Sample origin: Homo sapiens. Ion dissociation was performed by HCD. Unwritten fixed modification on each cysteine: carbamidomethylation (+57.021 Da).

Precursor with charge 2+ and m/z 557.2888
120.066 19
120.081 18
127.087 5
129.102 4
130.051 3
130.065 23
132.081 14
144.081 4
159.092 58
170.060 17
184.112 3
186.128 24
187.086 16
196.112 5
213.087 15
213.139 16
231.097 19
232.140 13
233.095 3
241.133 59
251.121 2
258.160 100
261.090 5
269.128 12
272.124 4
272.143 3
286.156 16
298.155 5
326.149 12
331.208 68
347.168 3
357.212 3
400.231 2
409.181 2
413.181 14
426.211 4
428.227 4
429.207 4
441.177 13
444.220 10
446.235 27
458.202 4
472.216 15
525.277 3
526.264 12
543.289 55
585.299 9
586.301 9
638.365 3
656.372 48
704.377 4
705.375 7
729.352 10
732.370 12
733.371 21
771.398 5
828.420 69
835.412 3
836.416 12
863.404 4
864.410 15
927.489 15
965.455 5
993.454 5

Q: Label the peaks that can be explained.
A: a2 at 258.160, y8 at 828.420, y3 at 331.208, imm(W) at 159.092, y5 at 543.289, y6 at 656.372, y4 at 446.235, b2 at 286.156, y9 at 927.489, PN(+0.98) internal at 213.087, y5-NH3 at 526.264, y7 at 771.398, VGD internal at 272.124, y4-H2O at 428.227, b4 at 458.202, y4-NH3 at 429.207, PN(+0.98)GR internal at 426.211

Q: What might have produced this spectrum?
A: WVGDLPN(+0.98)GRV, probability 99%

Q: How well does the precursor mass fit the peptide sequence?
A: With a calculated m/z of 557.2880, the error comes to +1.4 ppm.

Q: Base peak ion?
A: The peak at m/z 258.160 is assigned to a2, which represents the first 2 residues (WV), charge 1+, minus CO.

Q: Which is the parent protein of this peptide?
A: Mucin-like protein 1 (MUCL1, Q96DR8), residues 79 to 88.